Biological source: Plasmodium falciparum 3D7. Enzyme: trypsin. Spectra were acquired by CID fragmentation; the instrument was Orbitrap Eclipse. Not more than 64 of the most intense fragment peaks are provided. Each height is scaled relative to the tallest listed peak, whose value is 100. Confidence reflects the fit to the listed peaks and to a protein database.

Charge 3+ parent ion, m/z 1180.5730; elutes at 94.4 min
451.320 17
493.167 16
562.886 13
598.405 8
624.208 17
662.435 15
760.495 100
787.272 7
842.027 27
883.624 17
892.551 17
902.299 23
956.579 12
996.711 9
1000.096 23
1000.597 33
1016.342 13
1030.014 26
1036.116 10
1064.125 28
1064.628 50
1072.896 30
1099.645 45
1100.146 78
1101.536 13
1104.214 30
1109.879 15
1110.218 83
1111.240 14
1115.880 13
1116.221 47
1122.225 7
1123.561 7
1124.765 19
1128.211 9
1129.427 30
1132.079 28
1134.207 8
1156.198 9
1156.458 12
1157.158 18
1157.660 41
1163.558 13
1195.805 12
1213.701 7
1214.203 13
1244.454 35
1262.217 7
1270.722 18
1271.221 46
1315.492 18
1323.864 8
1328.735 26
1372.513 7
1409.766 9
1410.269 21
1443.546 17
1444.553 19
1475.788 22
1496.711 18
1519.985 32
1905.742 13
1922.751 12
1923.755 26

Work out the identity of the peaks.
451.320: y1 +K[TMTpro]; 883.624: y2 +K[TMTpro]; 996.711: y3 +I; 1124.765: y5 +GA; 562.886: y5++; 1195.805: y6 +A; 598.405: y6++; 1323.864: y7 +Q; 662.435: y7++; 1519.985: y9 +PV; 760.495: y9++; 842.027: y10++ +Y; 892.551: y11++ +T; 956.579: y12++ +Q; 1000.096: y13++ +S; 1064.125: y15++ +GA; 1099.645: y16++ +A; 1157.158: y17++ +D; 1213.701: y18++ +I; 1270.722: y19++ +N; 1409.766: y21++ +YD; 1262.217: y19-NH3++; 493.167: b4-H3PO4; 624.208: b5-H3PO4; 787.272: b6-H3PO4; 902.299: b7-H3PO4; 1016.342: b8-H3PO4; 1129.427: b9-H3PO4; 1244.454: b10-H3PO4; 1315.492: b11-H3PO4; 1372.513: b12-H3PO4; 1443.546: b13-H3PO4; 1922.751: b17-H3PO4; 1000.597: y13++ isotope; 1064.628: y15++ isotope; 1100.146: y16++ isotope; 1157.660: y17++ isotope; 1214.203: y18++ isotope; 1271.221: y19++ isotope; 1410.269: y21++ isotope; 1444.553: b13-H3PO4 isotope; 1923.755: b17-H3PO4 isotope

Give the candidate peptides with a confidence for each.
[Acetyl]-S[Phospho]DHEMYDNIDAGASQTYPVQAGAIK[TMTpro]K[TMTpro]
Certainty: high, 99%
Not ruled out: -

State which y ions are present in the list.
y1, y2, y3, y5, y6, y7, y9, y10, y11, y12, y13, y15, y16, y17, y18, y19 and y21.

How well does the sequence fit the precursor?
+1.0 ppm, based on a calculated m/z of 1180.5718.